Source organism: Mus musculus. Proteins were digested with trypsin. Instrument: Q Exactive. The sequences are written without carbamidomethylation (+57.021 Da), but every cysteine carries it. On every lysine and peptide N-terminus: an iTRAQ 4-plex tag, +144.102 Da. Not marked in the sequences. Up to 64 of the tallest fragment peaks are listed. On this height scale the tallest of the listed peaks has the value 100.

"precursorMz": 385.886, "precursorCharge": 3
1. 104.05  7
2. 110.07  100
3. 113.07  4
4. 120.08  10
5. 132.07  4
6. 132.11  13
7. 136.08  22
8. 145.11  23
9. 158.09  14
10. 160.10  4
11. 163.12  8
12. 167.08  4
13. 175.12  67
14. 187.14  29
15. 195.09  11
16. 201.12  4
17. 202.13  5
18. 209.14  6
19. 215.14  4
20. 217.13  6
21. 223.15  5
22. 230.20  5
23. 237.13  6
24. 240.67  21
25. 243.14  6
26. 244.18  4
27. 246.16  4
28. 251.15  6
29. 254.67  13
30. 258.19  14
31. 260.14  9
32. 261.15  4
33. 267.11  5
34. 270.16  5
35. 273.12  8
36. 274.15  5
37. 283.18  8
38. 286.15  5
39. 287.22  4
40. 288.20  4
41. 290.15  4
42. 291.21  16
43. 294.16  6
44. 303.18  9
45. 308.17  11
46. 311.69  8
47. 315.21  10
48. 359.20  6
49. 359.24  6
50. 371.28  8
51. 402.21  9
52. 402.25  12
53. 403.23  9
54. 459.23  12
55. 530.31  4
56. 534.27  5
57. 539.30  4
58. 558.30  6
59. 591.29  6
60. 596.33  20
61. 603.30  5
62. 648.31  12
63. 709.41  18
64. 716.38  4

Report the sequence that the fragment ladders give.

Precursor m/z = 385.886, charge = 3+, neutral mass = 1154.636 Da.

We read the y series from the C-terminus, starting from water plus a proton (19.018):
y1 175.12: +156.10 = R
y2 290.15: +115.03 = D
y3 403.23: +113.08 = L/I
y4 534.27: +131.04 = M
y5 591.29: +57.02 = G
y6 648.31: +57.02 = G
The whole peptide (MH+) lies 507.33 above the last y ion, matching a stretch that the mass alone does not identify

For the b series, read from the N-terminus and start from a proton (1.007):
b1 258.19: +257.18 = L/I with the terminal +144.10
b2 371.28: +113.09 = L/I

Given the precursor mass, the b ion at 371.28 and the y ion at 648.31 break bonds that are 137.06 apart: H

Match = ILHGGMIDR, mass (calc.) = 1154.635 Da. The masses do not tell L from I, so that choice is not read from the ladders.

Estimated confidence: 0.99
Labelled peaks:
104.05,M immonium
110.07,H immonium
145.11,tag ion
158.09,y(1)-NH3
175.12,y(1)
195.09,internal HG
223.15,internal LH-CO
230.20,a(1)
251.15,internal LH
254.67,b(3)²⁺
258.19,b(1)
273.12,y(2)-NH3
283.18,b(4)²⁺
290.15,y(2)
308.17,internal LHG
311.69,b(5)²⁺
371.28,b(2)
403.23,y(3)
534.27,y(4)
591.29,y(5)
648.31,y(6)